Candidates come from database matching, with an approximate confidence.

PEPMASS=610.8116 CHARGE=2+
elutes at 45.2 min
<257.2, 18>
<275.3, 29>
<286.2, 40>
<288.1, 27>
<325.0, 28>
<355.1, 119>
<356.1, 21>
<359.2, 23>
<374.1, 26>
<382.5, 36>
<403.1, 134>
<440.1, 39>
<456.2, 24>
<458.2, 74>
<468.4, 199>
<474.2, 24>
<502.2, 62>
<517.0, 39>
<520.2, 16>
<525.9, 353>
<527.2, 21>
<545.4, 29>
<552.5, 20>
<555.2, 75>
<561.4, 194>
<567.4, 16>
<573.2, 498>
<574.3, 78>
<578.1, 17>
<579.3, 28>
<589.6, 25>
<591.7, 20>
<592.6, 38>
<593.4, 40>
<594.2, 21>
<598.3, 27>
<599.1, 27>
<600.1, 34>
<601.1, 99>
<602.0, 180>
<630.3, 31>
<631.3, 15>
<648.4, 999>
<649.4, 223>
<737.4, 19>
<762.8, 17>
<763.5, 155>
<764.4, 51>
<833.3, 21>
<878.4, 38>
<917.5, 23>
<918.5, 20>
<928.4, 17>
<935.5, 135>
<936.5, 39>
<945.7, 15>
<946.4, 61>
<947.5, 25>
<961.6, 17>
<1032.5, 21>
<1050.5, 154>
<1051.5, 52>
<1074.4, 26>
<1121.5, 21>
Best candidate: VADGDDPYIKK
ID confidence: low, 50%
Alternative assignments: VADGDDPYLKK - low, 50%
The sequence fits with Ile and with Leu.
Measured neutral mass: 1219.609 Da
Peak identities (top candidate): 648.4 [y5+] | 573.2 [b6+] | 525.9 [y9++] | 649.4 [y5+ 13C] | 468.4 [y8++] | 561.4 [y10++] | 602.0 [p-H2O++] | 763.5 [y6+] | 1050.5 [y9+] | 935.5 [y8+] | 574.3 [b6+ 13C] | 555.2 [b6-H2O+] | 458.2 [b5+] | 946.4 [b9+] | 1051.5 [y9+ 13C] | 764.4 [y6+ 13C] | 286.2 [b3+] | 936.5 [y8+ 13C] | 878.4 [y7+] | 630.3 [y5-H2O+] | 275.3 [y2+] | 1074.4 [b10+] | 947.5 [b9+ 13C] | 917.5 [y8-H2O+] | 833.3 [b8+] | 1032.5 [y9-H2O+] | 1121.5 [y10+] | 928.4 [b9-H2O+]

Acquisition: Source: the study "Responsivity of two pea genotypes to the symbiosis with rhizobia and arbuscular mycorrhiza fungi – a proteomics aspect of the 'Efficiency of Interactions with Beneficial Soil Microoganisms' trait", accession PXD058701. Taxon: Lathyrus oleraceus. Proteins were subjected to digestion with trypsin. Spectra were recorded on LTQ Orbitrap using CID fragmentation. Expect fragment mass errors of up to 0.5 m/z.